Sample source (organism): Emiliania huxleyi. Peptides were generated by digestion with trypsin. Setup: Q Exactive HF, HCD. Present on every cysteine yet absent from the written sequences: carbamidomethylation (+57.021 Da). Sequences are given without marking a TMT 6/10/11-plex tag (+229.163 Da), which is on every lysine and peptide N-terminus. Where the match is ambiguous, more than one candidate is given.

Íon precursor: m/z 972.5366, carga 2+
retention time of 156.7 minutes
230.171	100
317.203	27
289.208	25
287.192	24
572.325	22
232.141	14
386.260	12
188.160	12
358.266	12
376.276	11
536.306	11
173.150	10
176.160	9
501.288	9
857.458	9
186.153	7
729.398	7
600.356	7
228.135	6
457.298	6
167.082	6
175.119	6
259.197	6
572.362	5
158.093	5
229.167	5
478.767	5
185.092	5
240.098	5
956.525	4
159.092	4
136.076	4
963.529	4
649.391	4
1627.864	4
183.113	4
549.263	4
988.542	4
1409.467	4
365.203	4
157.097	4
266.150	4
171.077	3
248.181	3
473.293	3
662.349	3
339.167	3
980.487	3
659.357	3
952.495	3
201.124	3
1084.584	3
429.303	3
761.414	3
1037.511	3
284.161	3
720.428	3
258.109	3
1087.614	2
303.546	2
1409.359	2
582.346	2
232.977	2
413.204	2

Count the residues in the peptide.
The peptide has 16 residues.

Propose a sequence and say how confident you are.
1) SPSVEQVQVVLSTEGR [99%]

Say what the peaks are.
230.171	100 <tag ion>
317.203	27 <b1>
289.208	25 <a1>
287.192	24 <unknown>
572.325	22 <unknown>
232.141	14 <y2>
386.260	12 <a2>
188.160	12 <unknown>
358.266	12 <unknown>
376.276	11 <unknown>
536.306	11 <unknown>
173.150	10 <unknown>
176.160	9 <unknown>
501.288	9 <b3>
857.458	9 <b6>
186.153	7 <unknown>
729.398	7 <b5>
600.356	7 <b4>
228.135	6 <unknown>
457.298	6 <unknown>
167.082	6 <unknown>
175.119	6 <y1>
259.197	6 <unknown>
572.362	5 <a4>
158.093	5 <y1-NH3>
229.167	5 <unknown>
478.767	5 <unknown>
185.092	5 <unknown>
240.098	5 <unknown>
956.525	4 <b7>
159.092	4 <unknown>
136.076	4 <unknown>
963.529	4 <precursor-H2O 2+>
649.391	4 <unknown>
1627.864	4 <y15>
183.113	4 <unknown>
549.263	4 <y5>
988.542	4 <y9>
1409.467	4 <unknown>
365.203	4 <unknown>
157.097	4 <unknown>
266.150	4 <int. PSV-H2O>
171.077	3 <unknown>
248.181	3 <unknown>
473.293	3 <a3>
662.349	3 <y6>
339.167	3 <unknown>
980.487	3 <unknown>
659.357	3 <unknown>
952.495	3 <unknown>
201.124	3 <unknown>
1084.584	3 <b8>
429.303	3 <unknown>
761.414	3 <y7>
1037.511	3 <unknown>
284.161	3 <int. PSV>
720.428	3 <unknown>
258.109	3 <unknown>
1087.614	2 <y10>
303.546	2 <unknown>
1409.359	2 <unknown>
582.346	2 <b4-H2O>
232.977	2 <unknown>
413.204	2 <int. PSVE>

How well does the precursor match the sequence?
Calculation gives m/z 972.5336, hence an error of +3.1 ppm.

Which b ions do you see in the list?
b1, b3, b4, b5, b6, b7 and b8.

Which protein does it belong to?
Uncharacterized protein (EHUX00137_LOCUS40204, A0A7S3X1S9), residues 92 to 107 (not unique: other genes encoding it, 20).

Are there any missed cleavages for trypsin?
Count: 0.